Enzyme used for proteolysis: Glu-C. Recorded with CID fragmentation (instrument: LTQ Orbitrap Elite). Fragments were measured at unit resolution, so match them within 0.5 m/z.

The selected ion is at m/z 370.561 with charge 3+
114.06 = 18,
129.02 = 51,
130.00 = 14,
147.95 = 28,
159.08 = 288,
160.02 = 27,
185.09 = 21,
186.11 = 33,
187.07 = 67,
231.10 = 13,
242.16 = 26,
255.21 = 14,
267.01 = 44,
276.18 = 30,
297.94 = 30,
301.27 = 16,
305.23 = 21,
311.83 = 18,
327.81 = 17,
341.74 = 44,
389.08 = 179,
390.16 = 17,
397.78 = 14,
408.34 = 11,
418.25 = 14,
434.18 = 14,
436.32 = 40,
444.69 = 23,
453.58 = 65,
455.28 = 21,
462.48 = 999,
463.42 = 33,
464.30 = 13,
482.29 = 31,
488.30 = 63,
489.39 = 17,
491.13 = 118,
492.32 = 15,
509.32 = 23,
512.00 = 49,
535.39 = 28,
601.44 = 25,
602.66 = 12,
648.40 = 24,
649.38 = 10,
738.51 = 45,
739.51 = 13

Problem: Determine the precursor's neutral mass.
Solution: The neutral mass is 1108.661 Da, from (m/z − 1.00728) × 3.

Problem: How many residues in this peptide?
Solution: The peptide has 10 residues.

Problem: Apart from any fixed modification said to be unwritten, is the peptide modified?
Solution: No.

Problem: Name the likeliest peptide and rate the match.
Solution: {"SVGKHLVLKE": "99%"}

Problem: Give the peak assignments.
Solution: 276.18 y2+, 389.08 y3+, 488.30 y4+, 601.44 y5+, 738.51 y6+, 462.48 y8++, 512.00 y9++, 187.07 b2+, 509.32 b5+, 491.13 b5-H2O+, 159.08 a2+, 390.16 y3+ 13C, 489.39 y4+ 13C, 492.32 b5-H2O+ 13C, 739.51 y6+ 13C

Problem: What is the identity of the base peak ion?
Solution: The m/z 462.48 peak is y8++, meaning the last 8 residues (GKHLVLKE), charge 2+.

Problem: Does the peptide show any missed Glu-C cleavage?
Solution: Zero missed sites.